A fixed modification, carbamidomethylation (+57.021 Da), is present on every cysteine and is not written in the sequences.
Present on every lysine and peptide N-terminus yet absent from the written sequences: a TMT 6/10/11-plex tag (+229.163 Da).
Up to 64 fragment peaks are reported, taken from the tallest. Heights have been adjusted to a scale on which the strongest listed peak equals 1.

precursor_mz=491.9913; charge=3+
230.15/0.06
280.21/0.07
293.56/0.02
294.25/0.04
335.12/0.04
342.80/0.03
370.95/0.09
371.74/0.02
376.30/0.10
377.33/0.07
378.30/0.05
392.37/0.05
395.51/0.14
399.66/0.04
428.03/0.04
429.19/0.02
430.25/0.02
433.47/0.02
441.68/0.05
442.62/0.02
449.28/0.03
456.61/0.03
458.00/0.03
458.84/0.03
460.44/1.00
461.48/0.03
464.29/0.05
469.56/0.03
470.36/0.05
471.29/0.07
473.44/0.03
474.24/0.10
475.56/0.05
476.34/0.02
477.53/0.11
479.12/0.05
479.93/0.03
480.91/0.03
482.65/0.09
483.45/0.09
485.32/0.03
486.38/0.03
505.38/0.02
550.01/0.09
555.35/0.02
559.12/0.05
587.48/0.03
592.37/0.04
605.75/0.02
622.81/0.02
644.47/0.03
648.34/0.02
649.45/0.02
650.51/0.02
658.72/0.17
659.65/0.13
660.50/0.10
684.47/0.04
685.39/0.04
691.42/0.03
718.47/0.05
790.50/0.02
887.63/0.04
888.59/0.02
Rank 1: KPVVTDK
Certainty: 90%
Chemical formula: C59[13C]12H123N12[15N]3O17 | Calculated mass: 1472.9535 Da | Mass error: -1.0 ppm | Explained intensity: 19% | Bonds covered: 5 of 6 | Protein's organism: Mus musculus | Order not fixed by the main ion series: T5-D6
Interpreted peaks:
* 376.30 = y1+
* 592.37 = y3+
* 691.42 = y4+
* 790.50 = y5+
* 395.51 = y5++
* 887.63 = y6+
* 587.48 = b1+
* 684.47 = b2+
* 550.01 = b6++
* 474.24 = y2-NH3+
* 483.45 = b5-H2O++
* 888.59 = y6+ 13C

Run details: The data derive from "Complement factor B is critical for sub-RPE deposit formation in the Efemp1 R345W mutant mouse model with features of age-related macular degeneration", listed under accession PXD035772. This sample is of Mus musculus origin. Proteins were subjected to digestion with trypsin. Fragmentation: CID; instrument: Orbitrap Fusion Lumos. The fragment scans are low resolution (about ±0.5 m/z).